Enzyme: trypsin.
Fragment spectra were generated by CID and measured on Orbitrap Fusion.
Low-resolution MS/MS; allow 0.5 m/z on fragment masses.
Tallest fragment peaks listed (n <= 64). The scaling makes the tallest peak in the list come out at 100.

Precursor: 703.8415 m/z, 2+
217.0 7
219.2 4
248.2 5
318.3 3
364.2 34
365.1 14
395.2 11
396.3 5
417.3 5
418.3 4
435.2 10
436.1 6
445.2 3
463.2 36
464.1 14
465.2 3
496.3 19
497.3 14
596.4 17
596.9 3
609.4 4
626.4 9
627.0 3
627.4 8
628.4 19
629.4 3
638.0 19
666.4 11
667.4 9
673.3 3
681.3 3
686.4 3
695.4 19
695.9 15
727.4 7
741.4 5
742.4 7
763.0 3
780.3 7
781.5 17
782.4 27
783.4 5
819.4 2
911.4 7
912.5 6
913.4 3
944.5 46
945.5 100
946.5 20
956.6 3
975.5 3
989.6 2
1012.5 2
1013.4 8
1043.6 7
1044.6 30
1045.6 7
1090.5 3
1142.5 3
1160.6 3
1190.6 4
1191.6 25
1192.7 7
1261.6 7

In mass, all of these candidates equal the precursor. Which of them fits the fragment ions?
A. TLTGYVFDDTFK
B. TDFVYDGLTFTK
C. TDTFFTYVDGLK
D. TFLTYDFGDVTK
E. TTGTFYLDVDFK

Chosen: B (TDFVYDGLTFTK). Matching the b and y ions to the spectrum gives 6 for A, 16 for B, 6 for C, 9 for D and 0 for E.

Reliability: 99%
Peak identities: 217.0 is b2, 248.2 is y2, 364.2 is b3, 395.2 is y3, 435.2 is a4, 445.2 is b4-H2O, 463.2 is b4, 464.1 is b4 M+1, 496.3 is y4, 609.4 is y5, 626.4 is b5, 666.4 is y6, 741.4 is b6, 780.3 is b7-H2O, 781.5 is y7, 911.4 is b8, 944.5 is y8, 1012.5 is b9, 1043.6 is y9, 1190.6 is y10